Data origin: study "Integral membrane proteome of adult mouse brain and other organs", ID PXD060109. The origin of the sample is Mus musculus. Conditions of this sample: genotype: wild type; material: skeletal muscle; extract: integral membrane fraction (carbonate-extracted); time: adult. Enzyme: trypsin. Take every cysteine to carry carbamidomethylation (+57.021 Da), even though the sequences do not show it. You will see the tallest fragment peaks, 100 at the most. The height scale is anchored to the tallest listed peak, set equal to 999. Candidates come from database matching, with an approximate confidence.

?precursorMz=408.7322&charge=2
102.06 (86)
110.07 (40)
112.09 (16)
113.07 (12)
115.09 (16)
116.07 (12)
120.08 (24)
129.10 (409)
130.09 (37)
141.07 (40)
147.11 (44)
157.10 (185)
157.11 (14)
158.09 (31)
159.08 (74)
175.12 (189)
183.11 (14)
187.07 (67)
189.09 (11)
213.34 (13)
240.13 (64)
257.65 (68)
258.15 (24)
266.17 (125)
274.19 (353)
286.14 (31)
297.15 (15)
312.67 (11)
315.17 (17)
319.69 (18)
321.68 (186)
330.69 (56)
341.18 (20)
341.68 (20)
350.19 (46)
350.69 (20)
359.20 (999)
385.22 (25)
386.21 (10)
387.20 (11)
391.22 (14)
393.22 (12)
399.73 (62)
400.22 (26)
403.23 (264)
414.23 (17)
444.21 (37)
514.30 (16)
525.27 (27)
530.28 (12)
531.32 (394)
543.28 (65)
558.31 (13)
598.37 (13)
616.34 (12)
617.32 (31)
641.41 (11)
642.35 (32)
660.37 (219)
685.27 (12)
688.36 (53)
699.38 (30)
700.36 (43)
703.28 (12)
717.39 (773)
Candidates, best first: {"VGEKEVR": "99%"}
Intensity explained: 85%; Bonds covered: 6 of 6; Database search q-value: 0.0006; Protein's organism: Mus musculus; Measured neutral mass: 815.450 Da; Residues the ladder does not order: none
Peak labels:
102.06 → Imm-E
112.09 → Imm-R-NH3
129.10 → a(2)
157.10 → b(2)
158.09 → y(1)-NH3
159.08 → int(GE-CO)
175.12 → y(1)
187.07 → int(GE)
257.65 → y(4)-NH3++
258.15 → a(3)
266.17 → y(4)++
274.19 → y(2)
286.14 → b(3)
297.15 → int(GEK-H2O)
312.67 → b(6)-H2O++
315.17 → int(GEK)
330.69 → y(5)++
350.19 → y(6)-H2O++
350.69 → y(6)-NH3++
359.20 → y(6)++
385.22 → y(3)-H2O
399.73 → parent-H2O++
400.22 → parent-NH3++
403.23 → y(3)
414.23 → b(4)
444.21 → int(GEKE)
514.30 → y(4)-NH3
525.27 → b(5)-H2O
531.32 → y(4)
543.28 → b(5)
660.37 → y(5)
699.38 → y(6)-H2O
700.36 → y(6)-NH3
717.39 → y(6)